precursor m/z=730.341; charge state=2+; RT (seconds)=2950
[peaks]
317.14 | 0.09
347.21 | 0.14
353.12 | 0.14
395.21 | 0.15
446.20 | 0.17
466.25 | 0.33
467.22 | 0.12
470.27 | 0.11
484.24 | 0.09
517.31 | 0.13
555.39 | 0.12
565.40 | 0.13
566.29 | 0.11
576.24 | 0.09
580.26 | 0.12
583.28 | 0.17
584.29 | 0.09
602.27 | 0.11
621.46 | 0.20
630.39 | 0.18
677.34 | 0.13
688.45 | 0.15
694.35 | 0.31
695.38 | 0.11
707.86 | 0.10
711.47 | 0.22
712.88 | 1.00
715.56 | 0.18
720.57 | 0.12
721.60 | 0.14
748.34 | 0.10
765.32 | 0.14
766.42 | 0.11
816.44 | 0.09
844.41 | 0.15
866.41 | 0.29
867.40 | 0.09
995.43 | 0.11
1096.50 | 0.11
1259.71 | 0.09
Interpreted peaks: 580.26 y(5); 694.35 y(6); 765.32 y(7); 866.41 y(8); 995.43 y(9); 1096.50 y(10); 630.39 y(11) 2+; 621.46 y(11)-H2O 2+; 576.24 b(5)-H2O; 677.34 b(6)-H2O or y(6)-NH3; 748.34 b(7)-H2O or y(7)-NH3; 721.60 precursor-H2O 2+; 867.40 y(8) isotope
Candidates, best first:
  VTYTETANSNGFR 99%
Mods: none
Backbone bonds with an ion: 7 of 12
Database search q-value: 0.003
Source protein: Aminotransferase, class V (MXAN_5155, Q1D215)
Location: 231-243
Organism: Myxococcus xanthus
Measured neutral mass: 1458.667 Da

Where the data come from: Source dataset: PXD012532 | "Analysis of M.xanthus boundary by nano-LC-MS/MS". Origin (species): Myxococcus xanthus DK 1622. Sample details: strain: DK1622; material: colony cells from interaction zone; medium: CTT agar (1.5%); pairing: wild type with wild type (non-boundary); genotype: wild type. Digestion: trypsin. MS/MS on LTQ Orbitrap Velos, fragmentation by CID. Fragment tolerance: 0.5 m/z.